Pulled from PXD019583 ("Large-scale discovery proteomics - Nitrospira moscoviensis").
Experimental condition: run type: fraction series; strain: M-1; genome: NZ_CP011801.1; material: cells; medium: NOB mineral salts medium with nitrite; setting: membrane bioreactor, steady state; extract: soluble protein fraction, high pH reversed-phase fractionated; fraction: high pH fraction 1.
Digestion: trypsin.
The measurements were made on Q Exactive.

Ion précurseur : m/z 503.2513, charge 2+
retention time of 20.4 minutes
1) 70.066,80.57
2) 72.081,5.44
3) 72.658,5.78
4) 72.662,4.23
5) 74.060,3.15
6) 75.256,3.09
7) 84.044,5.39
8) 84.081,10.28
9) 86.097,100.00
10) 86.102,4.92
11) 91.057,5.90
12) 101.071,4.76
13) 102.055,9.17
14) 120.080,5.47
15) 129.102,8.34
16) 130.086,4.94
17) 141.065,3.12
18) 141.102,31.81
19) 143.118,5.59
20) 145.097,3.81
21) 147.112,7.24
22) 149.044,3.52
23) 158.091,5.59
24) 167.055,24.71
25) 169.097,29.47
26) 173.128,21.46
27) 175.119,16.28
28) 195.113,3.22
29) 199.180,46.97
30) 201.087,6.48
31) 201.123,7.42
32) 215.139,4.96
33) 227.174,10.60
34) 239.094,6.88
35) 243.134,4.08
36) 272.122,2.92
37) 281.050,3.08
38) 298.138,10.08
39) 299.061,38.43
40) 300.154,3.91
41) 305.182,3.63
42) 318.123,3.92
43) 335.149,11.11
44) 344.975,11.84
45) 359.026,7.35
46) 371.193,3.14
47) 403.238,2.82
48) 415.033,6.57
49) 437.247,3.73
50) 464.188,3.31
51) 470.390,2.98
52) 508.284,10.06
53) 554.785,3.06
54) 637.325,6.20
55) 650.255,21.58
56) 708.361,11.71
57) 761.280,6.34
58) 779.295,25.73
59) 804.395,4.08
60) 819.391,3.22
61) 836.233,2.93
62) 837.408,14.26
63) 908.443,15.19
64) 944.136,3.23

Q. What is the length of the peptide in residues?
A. 9 amino acid residues.

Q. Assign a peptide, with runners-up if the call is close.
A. PAEAEAVYR - 99%

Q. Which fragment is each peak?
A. 70.066 imm. P, 72.081 imm. V, 84.044 imm. E-H2O, 102.055 imm. E, 141.102 a2, 158.091 y1-NH3, 169.097 b2, 175.119 y1, 272.122 int(AEA), 298.138 b3, 300.154 int(EAV), 437.247 y3, 508.284 y4, 637.325 y5, 708.361 y6, 819.391 y7-H2O, 837.408 y7, 908.443 y8

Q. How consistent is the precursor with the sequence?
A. Computed m/z 503.2536, giving -4.6 ppm error.

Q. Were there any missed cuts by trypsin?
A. Zero missed sites.

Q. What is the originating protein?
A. Uncharacterized protein (NITMOv2_4828, A0A0K2GJT0), residues 515 to 523.

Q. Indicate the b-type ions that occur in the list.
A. b2 and b3.